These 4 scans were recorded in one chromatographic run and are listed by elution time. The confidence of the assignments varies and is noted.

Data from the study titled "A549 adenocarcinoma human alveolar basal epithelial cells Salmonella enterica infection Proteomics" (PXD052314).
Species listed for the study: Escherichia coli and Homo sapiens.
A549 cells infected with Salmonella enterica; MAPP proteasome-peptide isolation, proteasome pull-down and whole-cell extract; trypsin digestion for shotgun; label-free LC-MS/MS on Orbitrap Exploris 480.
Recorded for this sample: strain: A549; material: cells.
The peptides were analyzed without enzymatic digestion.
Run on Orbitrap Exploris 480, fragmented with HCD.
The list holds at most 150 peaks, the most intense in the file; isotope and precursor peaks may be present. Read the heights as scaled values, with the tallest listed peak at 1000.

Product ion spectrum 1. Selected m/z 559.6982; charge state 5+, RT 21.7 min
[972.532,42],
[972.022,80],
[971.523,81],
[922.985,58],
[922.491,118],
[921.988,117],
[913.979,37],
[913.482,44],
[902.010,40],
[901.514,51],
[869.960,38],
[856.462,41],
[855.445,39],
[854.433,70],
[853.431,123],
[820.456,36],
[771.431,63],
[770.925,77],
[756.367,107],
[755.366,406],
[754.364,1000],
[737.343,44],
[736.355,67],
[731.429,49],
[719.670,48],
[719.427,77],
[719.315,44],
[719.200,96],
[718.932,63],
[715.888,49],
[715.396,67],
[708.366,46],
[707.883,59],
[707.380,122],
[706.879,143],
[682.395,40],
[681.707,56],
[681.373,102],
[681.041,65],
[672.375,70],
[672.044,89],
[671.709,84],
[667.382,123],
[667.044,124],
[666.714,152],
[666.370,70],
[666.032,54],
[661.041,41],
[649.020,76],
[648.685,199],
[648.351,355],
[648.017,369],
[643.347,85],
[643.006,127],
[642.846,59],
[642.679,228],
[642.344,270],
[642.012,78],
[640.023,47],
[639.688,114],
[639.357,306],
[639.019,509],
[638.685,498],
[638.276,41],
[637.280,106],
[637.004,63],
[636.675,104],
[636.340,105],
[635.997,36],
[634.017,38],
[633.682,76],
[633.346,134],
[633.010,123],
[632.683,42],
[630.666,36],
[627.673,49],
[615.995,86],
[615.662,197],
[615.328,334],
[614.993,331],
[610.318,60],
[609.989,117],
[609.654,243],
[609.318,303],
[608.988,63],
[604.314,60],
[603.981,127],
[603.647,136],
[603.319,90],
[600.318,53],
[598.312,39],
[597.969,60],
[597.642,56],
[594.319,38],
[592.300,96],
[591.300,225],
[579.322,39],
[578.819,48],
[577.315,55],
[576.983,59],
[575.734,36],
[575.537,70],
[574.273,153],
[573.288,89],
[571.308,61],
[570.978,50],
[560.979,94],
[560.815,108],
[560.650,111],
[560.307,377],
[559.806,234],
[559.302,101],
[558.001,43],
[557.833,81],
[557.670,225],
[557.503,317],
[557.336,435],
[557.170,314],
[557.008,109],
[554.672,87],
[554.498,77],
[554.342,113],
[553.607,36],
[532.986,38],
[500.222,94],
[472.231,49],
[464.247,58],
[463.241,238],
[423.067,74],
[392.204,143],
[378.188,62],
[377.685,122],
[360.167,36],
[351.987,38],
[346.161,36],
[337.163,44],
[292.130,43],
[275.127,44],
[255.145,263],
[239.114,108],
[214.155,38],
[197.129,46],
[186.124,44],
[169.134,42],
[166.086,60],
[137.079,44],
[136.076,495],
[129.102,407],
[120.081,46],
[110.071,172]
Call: (ac)-SGIKKQKTENQQKSTNVVYQAHHV
How sure: very high
Formula: C120H196N38O39
Intensity explained: 41%
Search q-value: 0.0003
Observed mass: 2793.455 Da
Order not shown by the fragments: S1-N10, S14-T15, H23-V24
Explained peaks:
| m/z | ion |
|---|---|
| 110.071 | Imm-H |
| 136.076 | Imm-Y |
| 137.079 | Imm-Y M+1 |
| 255.145 | y2 |
| 275.127 | int HH |
| 292.130 | int YQ |
| 337.163 | int QAH |
| 346.161 | int AHH |
| 377.685 | y6²⁺ |
| 378.188 | y6²⁺ M+1 |
| 392.204 | y3 |
| 463.241 | y4 |
| 464.247 | y4 M+1 |
| 500.222 | int YQAH |
| 574.273 | y5-NH3 |
| 576.983 | b15³⁺ |
| 577.315 | b15³⁺ M+1 |
| 578.819 | b10²⁺ |
| 579.322 | b10²⁺ M+1 |
| 591.300 | y5 |
| 592.300 | y5 M+1 |
| 614.993 | b16³⁺ |
| 615.328 | b16³⁺ M+1 |
| 615.662 | b16³⁺ M+2 |
| 615.995 | b16³⁺ M+3 |
| 648.017 | b17³⁺ |
| 648.351 | b17³⁺ M+1 |
| 648.685 | b17³⁺ M+2 |
| 649.020 | b17³⁺ M+3 |
| 681.041 | b18³⁺ |
| 681.373 | b18³⁺ M+1 |
| 681.707 | b18³⁺ M+2 |
| 706.879 | b12²⁺ |
| 707.380 | b12²⁺ M+1 |
| 707.883 | b12²⁺ M+2 |
| 737.343 | y6-NH3 |
| 754.364 | y6 |
| 755.366 | y6 M+1 |
| 756.367 | y6 M+2 |
| 770.925 | b13²⁺ |
| 771.431 | b13²⁺ M+1 |
| 853.431 | y7 |
| 854.433 | y7 M+1 |
| 913.482 | b16-NH3²⁺ |
| 913.979 | b16-NH3²⁺ M+1 |
| 921.988 | b16²⁺ |
| 922.491 | b16²⁺ M+1 |
| 922.985 | b16²⁺ M+2 |
| 971.523 | b17²⁺ |
| 972.022 | b17²⁺ M+1 |
| 972.532 | b17²⁺ M+2 |

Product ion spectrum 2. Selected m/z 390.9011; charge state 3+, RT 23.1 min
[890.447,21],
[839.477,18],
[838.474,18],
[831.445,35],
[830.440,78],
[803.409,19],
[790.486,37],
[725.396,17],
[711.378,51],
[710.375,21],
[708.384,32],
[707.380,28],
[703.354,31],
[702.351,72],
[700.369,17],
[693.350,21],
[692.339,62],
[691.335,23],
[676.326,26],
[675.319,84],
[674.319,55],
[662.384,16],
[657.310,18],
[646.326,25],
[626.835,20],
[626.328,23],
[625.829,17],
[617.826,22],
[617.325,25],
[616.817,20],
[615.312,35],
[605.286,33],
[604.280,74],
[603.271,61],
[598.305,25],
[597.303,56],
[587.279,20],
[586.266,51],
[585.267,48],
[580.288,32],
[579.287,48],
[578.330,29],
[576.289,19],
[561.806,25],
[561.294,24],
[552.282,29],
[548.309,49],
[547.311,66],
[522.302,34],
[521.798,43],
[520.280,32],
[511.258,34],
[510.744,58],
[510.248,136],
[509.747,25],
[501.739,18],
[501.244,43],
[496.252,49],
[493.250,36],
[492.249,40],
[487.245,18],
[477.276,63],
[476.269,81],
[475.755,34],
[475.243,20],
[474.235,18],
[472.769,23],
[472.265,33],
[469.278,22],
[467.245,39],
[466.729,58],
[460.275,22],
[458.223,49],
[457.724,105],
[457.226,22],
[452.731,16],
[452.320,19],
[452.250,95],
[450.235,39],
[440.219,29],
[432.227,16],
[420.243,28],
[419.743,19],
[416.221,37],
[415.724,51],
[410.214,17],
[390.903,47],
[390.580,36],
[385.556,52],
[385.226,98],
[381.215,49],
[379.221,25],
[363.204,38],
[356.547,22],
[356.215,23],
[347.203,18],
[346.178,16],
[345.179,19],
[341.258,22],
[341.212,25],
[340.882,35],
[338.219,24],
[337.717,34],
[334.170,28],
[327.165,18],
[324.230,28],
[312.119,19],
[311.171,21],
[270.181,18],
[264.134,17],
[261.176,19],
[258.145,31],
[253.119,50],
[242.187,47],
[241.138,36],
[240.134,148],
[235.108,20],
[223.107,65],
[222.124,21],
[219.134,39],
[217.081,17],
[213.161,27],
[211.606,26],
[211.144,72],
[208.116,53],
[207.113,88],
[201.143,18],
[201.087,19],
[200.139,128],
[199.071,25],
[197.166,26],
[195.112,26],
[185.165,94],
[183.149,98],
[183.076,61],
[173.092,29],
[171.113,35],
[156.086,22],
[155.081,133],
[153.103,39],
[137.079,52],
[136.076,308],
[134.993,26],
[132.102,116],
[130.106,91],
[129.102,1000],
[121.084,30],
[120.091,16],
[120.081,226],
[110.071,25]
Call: KVIKSYAKFS
How sure: very high
Formula: C56H91N13O14
Intensity explained: 25%
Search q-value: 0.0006
Observed mass: 1169.681 Da
Order not shown by the fragments: F9-S10
Explained peaks:
| m/z | ion |
|---|---|
| 120.081 | Imm-F |
| 121.084 | Imm-F M+1 |
| 136.076 | Imm-Y |
| 137.079 | Imm-Y M+1 |
| 211.144 | b2-NH3 |
| 235.108 | y2-H2O |
| 253.119 | y2 |
| 270.181 | b5-NH3²⁺ |
| 324.230 | b3-NH3 |
| 341.258 | b3 |
| 363.204 | y3-H2O |
| 381.215 | y3 |
| 385.226 | parent-NH3³⁺ |
| 385.556 | parent-NH3³⁺ M+1 |
| 390.903 | parent³⁺ |
| 415.724 | y7²⁺ |
| 450.235 | int KSYA |
| 452.250 | y4 |
| 452.320 | b4-NH3 |
| 472.265 | y8²⁺ |
| 472.769 | y8²⁺ M+1 |
| 521.798 | y9²⁺ |
| 522.302 | y9²⁺ M+1 |
| 597.303 | y5-H2O |
| 598.305 | y5-H2O M+1 |
| 615.312 | y5 |
| 702.351 | y6 |
| 703.354 | y6 M+1 |
| 790.486 | b7 |
| 830.440 | y7 |
| 831.445 | y7 M+1 |

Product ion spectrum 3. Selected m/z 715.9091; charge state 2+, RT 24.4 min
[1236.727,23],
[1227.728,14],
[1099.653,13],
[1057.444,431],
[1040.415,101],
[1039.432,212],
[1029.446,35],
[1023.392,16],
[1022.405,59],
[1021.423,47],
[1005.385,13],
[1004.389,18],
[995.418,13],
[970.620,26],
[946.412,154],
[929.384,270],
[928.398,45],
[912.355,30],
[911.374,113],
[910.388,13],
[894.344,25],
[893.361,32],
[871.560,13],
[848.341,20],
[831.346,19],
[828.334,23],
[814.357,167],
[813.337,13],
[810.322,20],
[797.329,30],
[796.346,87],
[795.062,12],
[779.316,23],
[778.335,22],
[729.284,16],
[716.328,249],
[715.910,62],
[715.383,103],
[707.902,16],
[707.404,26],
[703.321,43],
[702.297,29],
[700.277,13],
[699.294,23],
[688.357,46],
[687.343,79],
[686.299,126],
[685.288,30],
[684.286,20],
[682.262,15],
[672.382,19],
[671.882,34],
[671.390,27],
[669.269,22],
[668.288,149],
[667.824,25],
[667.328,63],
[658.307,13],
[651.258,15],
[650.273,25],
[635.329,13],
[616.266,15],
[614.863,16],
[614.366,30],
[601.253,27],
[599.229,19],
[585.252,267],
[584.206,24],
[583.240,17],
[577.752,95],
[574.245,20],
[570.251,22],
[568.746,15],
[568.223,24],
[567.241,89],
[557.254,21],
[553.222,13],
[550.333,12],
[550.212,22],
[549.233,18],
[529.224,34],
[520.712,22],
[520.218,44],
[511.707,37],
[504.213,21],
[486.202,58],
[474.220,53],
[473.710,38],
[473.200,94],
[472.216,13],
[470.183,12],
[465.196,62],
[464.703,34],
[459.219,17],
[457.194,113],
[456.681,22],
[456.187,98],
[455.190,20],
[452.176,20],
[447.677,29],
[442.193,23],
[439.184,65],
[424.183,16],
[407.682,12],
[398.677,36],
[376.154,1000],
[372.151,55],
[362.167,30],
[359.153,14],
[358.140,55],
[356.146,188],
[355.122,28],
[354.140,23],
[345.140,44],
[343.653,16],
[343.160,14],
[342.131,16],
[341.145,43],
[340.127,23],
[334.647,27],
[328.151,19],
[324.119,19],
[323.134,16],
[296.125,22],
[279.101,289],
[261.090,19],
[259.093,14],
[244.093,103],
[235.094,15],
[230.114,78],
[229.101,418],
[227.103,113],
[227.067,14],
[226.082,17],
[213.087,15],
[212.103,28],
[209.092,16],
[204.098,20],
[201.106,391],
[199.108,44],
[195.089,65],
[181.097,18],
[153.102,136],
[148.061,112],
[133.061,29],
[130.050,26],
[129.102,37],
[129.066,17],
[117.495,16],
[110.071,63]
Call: HGPPKKILVEGANA
How sure: moderate
Observed mass: 1429.804 Da
Explained peaks:
| m/z | ion |
|---|---|
| 110.071 | Imm-H |
| 195.089 | b2 |
| 204.098 | y2 |
| 550.333 | b10²⁺ |
| 614.366 | b12²⁺ |
| 614.863 | b12²⁺ M+1 |
| 671.390 | b13²⁺ |
| 707.404 | parent-NH3²⁺ |
| 707.902 | parent-NH3²⁺ M+1 |
| 715.910 | parent²⁺ |
| 871.560 | b8 |
| 970.620 | b9 |
| 1099.653 | b10 |
| 1227.728 | b12 |
| 1236.727 | y12 |

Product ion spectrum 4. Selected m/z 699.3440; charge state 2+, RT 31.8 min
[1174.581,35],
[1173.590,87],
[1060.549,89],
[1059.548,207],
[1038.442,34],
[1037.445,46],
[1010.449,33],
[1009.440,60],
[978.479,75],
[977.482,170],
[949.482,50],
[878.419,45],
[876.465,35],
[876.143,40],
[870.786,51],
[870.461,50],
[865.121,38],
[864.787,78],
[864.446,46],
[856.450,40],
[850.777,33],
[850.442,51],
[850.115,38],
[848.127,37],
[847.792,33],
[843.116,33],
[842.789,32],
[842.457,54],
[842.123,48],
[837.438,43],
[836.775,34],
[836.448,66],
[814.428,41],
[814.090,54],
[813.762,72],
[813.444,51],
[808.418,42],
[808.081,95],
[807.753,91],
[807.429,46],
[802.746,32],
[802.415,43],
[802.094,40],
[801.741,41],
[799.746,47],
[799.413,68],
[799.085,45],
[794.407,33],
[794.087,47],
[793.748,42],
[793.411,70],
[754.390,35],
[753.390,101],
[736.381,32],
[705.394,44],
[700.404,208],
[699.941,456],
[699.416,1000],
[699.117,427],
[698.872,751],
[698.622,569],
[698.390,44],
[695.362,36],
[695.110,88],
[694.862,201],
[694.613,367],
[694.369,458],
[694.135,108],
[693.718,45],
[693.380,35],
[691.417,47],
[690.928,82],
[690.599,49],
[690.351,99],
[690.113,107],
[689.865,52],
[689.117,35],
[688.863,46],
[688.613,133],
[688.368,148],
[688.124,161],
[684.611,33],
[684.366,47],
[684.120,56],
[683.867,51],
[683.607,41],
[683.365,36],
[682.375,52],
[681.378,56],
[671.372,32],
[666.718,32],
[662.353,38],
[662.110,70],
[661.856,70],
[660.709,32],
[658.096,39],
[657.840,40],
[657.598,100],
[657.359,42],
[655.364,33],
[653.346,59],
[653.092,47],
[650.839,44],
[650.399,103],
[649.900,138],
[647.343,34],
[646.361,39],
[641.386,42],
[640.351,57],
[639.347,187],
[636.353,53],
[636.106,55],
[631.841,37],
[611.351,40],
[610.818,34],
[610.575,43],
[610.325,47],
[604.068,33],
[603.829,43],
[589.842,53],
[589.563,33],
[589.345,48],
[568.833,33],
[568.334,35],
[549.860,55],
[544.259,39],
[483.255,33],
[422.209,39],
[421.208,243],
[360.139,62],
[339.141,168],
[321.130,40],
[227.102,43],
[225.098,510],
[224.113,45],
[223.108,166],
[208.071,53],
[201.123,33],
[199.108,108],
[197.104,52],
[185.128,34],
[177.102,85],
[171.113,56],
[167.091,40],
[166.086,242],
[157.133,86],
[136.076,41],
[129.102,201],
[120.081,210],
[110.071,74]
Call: SHNPEQKGVPTGF
How sure: very high
Formula: C61H92N18O20
Intensity explained: 22%
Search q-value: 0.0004
Observed mass: 1396.673 Da
Order not shown by the fragments: S1-H2, P4-Q6, K7-G8, P10-T11
Explained peaks:
| m/z | ion |
|---|---|
| 110.071 | Imm-H |
| 120.081 | Imm-F |
| 166.086 | y1 |
| 167.091 | y1 M+1 |
| 197.104 | a2 |
| 223.108 | y2 |
| 224.113 | y2 M+1 |
| 225.098 | b2 |
| 321.130 | b3-H2O |
| 339.141 | b3 |
| 421.208 | y4 |
| 422.209 | y4 M+1 |
| 483.255 | int PEQK |
| 639.347 | int PEQKGV |
| 640.351 | int PEQKGV M+1 |
| 688.368 | y7-NH3 |
| 705.394 | y7 |
| 878.419 | b8 |
| 949.482 | a9 |
| 977.482 | b9 |
| 978.479 | b9 M+1 |
| 1059.548 | y10 |
| 1060.549 | y10 M+1 |
| 1173.590 | y11 |